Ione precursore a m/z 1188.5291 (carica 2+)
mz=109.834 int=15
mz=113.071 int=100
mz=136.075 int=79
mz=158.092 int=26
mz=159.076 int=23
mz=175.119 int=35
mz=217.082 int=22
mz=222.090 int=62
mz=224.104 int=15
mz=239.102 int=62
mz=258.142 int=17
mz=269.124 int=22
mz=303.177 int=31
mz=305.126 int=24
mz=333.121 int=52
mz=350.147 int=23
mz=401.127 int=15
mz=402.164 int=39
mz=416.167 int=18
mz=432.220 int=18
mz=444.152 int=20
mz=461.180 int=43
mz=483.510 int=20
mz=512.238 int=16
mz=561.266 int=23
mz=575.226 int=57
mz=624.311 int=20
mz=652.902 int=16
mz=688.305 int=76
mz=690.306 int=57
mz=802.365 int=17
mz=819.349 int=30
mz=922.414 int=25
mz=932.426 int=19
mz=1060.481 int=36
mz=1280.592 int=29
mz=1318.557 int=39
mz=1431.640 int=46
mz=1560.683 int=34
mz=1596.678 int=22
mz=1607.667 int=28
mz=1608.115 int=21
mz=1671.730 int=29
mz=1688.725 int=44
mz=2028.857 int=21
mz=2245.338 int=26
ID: [Carbamidomethyl]-M[Oxidation]QQNIQELEEQLEEEEGAR, favoured, 75%
Neutral mass: 2375.044 Da
Labelled peaks:
mz=109.834 int=15 annotation=?
mz=113.071 int=100 annotation=?
mz=136.075 int=79 annotation=?
mz=158.092 int=26 annotation=y1-NH3
mz=159.076 int=23 annotation=?
mz=175.119 int=35 annotation=y1
mz=217.082 int=22 annotation=?
mz=222.090 int=62 annotation=?
mz=224.104 int=15 annotation=?
mz=239.102 int=62 annotation=?
mz=258.142 int=17 annotation=?
mz=269.124 int=22 annotation=b2-CH4SO
mz=303.177 int=31 annotation=y3
mz=305.126 int=24 annotation=a2
mz=333.121 int=52 annotation=b2
mz=350.147 int=23 annotation=?
mz=401.127 int=15 annotation=?
mz=402.164 int=39 annotation=?
mz=416.167 int=18 annotation=?
mz=432.220 int=18 annotation=y4
mz=444.152 int=20 annotation=b3-NH3
mz=461.180 int=43 annotation=b3
mz=483.510 int=20 annotation=?
mz=512.238 int=16 annotation=?
mz=561.266 int=23 annotation=y5
mz=575.226 int=57 annotation=b4
mz=624.311 int=20 annotation=b5-CH4SO
mz=652.902 int=16 annotation=?
mz=688.305 int=76 annotation=b5
mz=690.306 int=57 annotation=y6
mz=802.365 int=17 annotation=?
mz=819.349 int=30 annotation=y7
mz=922.414 int=25 annotation=?
mz=932.426 int=19 annotation=y8
mz=1060.481 int=36 annotation=y9
mz=1280.592 int=29 annotation=?
mz=1318.557 int=39 annotation=y11
mz=1431.640 int=46 annotation=y12
mz=1560.683 int=34 annotation=y13
mz=1596.678 int=22 annotation=?
mz=1607.667 int=28 annotation=?
mz=1608.115 int=21 annotation=?
mz=1671.730 int=29 annotation=y14-NH3
mz=1688.725 int=44 annotation=?
mz=2028.857 int=21 annotation=?
mz=2245.338 int=26 annotation=?

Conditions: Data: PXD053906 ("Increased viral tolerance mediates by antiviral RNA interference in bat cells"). The sample was sourced from Pteropus alecto. Recorded for this sample: strain: PaKi (bat kidney cell line); material: cell lysate immunoprecipitate; treatment: Sindbis virus (SINV-GFP) infection; dose: MOI 0.5; time: 24 h post infection; extract: J2 anti-dsRNA antibody pull-down. Proteins were subjected to digestion with trypsin. Instrument used: Q Exactive HF. Fragmentation used: HCD.